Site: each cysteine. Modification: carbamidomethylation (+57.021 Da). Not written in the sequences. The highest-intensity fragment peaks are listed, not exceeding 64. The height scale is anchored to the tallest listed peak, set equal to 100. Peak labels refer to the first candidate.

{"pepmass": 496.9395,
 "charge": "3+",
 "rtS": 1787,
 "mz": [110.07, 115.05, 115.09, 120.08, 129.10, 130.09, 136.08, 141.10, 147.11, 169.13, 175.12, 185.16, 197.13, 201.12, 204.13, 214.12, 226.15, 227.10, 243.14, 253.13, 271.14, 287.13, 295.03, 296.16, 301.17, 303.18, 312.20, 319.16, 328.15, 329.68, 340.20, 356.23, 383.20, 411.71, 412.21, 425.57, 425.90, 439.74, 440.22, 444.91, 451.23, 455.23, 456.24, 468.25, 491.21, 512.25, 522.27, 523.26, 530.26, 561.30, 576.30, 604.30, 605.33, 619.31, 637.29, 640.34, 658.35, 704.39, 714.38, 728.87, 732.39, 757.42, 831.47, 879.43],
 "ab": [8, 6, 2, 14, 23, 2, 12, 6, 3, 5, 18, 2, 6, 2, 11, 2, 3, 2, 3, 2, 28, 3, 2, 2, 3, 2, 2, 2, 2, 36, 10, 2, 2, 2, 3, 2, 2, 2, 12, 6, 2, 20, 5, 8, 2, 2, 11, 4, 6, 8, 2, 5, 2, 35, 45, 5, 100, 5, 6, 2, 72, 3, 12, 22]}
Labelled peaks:
m/z 658.35: y5
m/z 732.39: b6
m/z 329.68: y5++
m/z 619.31: b5
m/z 129.10: y1-H2O
m/z 455.23: int. PK(+114.04)D
m/z 136.08: imm Y
m/z 831.47: b7
m/z 204.13: y2
m/z 340.20: int. PK(+114.04)
m/z 561.30: y4
m/z 197.13: int. VP
m/z 714.38: b6-H2O
m/z 169.13: int. VP-CO
m/z 604.30: int. PETYL
m/z 640.34: y5-H2O
m/z 704.39: a6
m/z 757.42: y6
m/z 226.15: b2
m/z 147.11: y1
m/z 491.21: int. PETY
m/z 319.16: y3
m/z 512.25: int. PK(+114.04)DG
m/z 227.10: int. PE
m/z 312.20: int. PK(+114.04)-CO
m/z 328.15: int. PET
m/z 130.09: y1-NH3
Putative IDs:
  KPETYLVPK(+114.04)DGK	secure
Modified residues: a diglycine remnant of ubiquitin on K9; Elemental formula: C67H109N17O21; Calculated mass: 1487.7984 Da; Precursor mass error: -1.2 ppm; Bonds covered: 8 of 11; Protein match: Neutrophil cytosol factor 1 (Ncf1, Q09014); Organism: Mus musculus; Measured neutral mass: 1487.797 Da; Stretches of unproven order: K1-P2, E3-Y5

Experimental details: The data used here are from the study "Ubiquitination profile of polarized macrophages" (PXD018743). The biological source of the sample is Mus musculus. Recorded for this sample: material: macrophages; treatment: lipopolysaccharide; extract: K-ε-GG ubiquitin remnant peptide enrichment. For digestion, trypsin was used. Spectra from Q Exactive, fragmentation method HCD.